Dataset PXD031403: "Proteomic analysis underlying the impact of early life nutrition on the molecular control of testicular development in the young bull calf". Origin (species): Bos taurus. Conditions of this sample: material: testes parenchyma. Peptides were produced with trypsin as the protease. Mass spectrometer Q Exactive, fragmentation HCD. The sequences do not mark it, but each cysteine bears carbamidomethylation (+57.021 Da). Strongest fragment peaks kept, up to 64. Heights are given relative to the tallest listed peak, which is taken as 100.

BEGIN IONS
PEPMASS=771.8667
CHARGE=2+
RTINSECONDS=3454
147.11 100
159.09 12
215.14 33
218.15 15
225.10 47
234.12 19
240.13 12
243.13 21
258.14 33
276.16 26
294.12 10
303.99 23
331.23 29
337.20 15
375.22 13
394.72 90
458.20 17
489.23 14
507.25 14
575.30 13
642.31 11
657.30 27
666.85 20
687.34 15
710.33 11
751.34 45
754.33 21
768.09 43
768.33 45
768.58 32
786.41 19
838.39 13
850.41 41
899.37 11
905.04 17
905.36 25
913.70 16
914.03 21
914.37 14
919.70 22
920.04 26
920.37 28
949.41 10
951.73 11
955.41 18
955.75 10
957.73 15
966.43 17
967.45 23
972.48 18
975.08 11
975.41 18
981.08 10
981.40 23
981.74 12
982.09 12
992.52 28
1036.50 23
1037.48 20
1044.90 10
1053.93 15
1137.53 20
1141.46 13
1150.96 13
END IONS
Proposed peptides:
1) ELYTWVNM(ox)QGGTK	0.99
Theoretical neutral mass: 1541.7184 Da
Intensity explained: 25%
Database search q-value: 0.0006
Protein's organism: Bos taurus
Residues the ladder does not order: E1-L2, N7-T12
Ions assigned: y1 (147.11); y7 (751.34); y8 (850.41); y9 (1036.50); y10 (1137.53); b2 (243.13); b4 (507.25); y7-CH4SO (687.34); y8-CH4SO (786.41); b4-H2O (489.23); a2 (215.14); immonium W (159.09)